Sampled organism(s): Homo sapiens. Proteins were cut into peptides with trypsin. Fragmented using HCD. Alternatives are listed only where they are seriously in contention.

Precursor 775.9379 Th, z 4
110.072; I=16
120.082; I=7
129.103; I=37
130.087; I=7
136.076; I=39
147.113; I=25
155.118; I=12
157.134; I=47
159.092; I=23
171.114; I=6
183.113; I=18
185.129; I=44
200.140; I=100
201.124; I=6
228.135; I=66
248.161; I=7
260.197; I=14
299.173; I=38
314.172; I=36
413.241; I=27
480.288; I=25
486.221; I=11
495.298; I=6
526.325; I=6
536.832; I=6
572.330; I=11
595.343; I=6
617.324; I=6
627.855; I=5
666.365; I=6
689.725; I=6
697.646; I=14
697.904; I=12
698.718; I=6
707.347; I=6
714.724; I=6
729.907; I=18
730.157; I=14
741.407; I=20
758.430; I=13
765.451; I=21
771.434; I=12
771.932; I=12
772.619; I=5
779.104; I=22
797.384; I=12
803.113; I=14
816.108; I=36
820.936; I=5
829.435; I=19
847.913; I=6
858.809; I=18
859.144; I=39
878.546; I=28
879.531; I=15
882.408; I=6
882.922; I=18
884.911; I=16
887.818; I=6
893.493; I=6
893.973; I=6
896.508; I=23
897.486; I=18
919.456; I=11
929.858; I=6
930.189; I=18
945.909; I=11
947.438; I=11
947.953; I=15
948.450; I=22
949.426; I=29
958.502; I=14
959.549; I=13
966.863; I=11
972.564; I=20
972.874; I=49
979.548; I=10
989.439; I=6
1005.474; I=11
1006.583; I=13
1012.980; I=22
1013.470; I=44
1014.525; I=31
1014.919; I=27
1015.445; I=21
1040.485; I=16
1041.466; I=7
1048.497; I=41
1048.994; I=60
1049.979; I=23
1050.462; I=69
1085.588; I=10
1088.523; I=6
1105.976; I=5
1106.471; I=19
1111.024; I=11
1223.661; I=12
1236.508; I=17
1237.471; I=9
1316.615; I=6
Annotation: [(147.113, "y1"), (260.197, "y2"), (595.343, "y5"), (765.451, "y7"), (878.546, "y8"), (1006.583, "y9"), (572.330, "y10++"), (893.973, "y15++"), (1223.661, "y21++"), (816.108, "y21+++"), (858.809, "y22+++"), (896.508, "y23+++"), (185.129, "b2"), (314.172, "b3"), (413.241, "b4"), (526.325, "b5"), (480.288, "b9++"), (536.832, "b10++"), (698.718, "b18+++"), (741.407, "b19+++"), (779.104, "b20+++"), (129.103, "y1-H2O"), (130.087, "y1-NH3"), (627.855, "y11-NH3++"), (820.936, "y14-NH3++"), (157.134, "a2"), (771.434, "precursor-NH3++++"), (110.072, "imm. H"), (136.076, "imm. Y"), (859.144, "y22+++ M+1")]
Rank 1: ALEVIKPAHILQEKEEQHQLAVTAYLK picked at isotope +1 - 90%
Modified residues: none
Formula: C141H231N37O41
Explained intensity: 33%
From protein: Eukaryotic translation initiation factor 3 subunit A (EIF3A, Q14152)
Residues: 533-559
Order not shown by the fragments: A1-L2, P7-H9, L11-Q12, E13-Q17, A21-V22, T23-Y25